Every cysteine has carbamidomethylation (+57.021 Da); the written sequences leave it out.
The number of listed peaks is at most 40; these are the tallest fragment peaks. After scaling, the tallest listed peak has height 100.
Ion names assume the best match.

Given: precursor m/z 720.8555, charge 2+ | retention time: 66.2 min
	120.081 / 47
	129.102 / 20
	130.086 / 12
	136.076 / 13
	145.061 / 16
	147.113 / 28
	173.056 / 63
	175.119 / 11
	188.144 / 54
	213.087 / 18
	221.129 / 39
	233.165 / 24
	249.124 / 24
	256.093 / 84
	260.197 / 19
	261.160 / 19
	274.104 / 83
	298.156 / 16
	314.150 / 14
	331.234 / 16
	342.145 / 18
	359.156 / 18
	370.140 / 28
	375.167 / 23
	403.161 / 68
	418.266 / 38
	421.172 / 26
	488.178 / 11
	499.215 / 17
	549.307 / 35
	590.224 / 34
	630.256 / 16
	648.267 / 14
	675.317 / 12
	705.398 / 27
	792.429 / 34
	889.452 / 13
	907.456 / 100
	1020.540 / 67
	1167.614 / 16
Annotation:
Imm-F: 120.08
y1-H2O: 129.10
y1-NH3: 130.09
a1: 145.06
y1: 147.11
b1: 173.06
int(TF-CO): 221.13
int(FI-CO): 233.17
int(TF): 249.12
b2-H2O: 256.09
y2: 260.20
int(FI): 261.16
b2: 274.10
y3: 331.23
int(DSGV): 359.16
int(SGVM): 375.17
b3-H2O: 403.16
y4: 418.27
b3: 421.17
y5: 549.31
y7: 705.40
y8: 792.43
y9-H2O: 889.45
y9: 907.46
y10: 1020.54
y11: 1167.61
Candidate: [Carbamyl]-ETFIDSGVMSAIK
Assignment confidence: 99%
Mods: carbamylation on the N-terminus
Chemical formula: C62H101N15O22S
Calculated monoisotopic mass: 1439.6966 Da
Error: -0.1 ppm
Measured neutral mass: 1439.696 Da
Order not shown by the fragments: G7-V8

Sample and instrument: Material from Homo sapiens was analysed. Sample conditions: clinical group: histologically normal; time: adult; material: monocytes; extract: basic reversed-phase peptide fractionation; method: basic reversed-phase fractionation, LTQ Orbitrap Elite; fraction: 14. Enzymatic digestion was performed using trypsin. The peptide ions were fragmented by HCD.